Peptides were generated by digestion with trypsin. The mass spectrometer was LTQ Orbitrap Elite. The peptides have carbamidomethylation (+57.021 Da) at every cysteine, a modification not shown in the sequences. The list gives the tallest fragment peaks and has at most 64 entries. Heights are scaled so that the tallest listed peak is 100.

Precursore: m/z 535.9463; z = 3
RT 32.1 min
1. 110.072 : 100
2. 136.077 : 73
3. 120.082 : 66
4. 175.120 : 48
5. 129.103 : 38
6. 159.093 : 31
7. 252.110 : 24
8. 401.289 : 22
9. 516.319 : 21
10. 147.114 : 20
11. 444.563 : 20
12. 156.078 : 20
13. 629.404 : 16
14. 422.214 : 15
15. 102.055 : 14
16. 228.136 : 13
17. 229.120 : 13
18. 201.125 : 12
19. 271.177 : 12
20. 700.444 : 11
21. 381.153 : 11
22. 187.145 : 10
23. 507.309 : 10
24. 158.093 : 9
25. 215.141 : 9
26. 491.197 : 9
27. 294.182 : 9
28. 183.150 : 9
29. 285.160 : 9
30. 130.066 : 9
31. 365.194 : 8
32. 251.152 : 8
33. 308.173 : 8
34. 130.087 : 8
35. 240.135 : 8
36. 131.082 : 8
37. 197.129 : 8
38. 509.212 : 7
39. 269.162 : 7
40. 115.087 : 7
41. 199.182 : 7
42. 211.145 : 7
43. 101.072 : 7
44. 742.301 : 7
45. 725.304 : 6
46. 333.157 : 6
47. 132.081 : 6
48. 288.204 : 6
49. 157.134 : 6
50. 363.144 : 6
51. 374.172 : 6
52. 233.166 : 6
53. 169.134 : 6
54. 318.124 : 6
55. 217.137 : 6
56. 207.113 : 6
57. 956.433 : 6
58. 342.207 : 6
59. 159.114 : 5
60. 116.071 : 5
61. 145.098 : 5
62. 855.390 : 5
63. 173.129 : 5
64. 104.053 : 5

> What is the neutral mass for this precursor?
It comes to 1604.817 Da, via (m/z − 1.00728) × 3.

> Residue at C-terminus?
That is arginine (R).

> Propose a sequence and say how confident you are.
ENHQFSYALDLLR
Posterior probability: 99%

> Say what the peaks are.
{"Q immonium": 101.072, "a1": 102.055, "H immonium": 110.072, "F immonium": 120.082, "Y immonium": 136.077, "y1-NH3": 158.093, "y1": 175.120, "internal LD-CO": 201.125, "internal LD": 229.120, "internal NH": 252.110, "y2-NH3": 271.177, "y2": 288.204, "y6-NH3^2": 342.207, "b3-H2O": 363.144, "b3": 381.153, "y3": 401.289, "b4-H2O": 491.197, "b4": 509.212, "y4": 516.319, "y5": 629.404, "y6": 700.444, "b6-H2O": 725.304}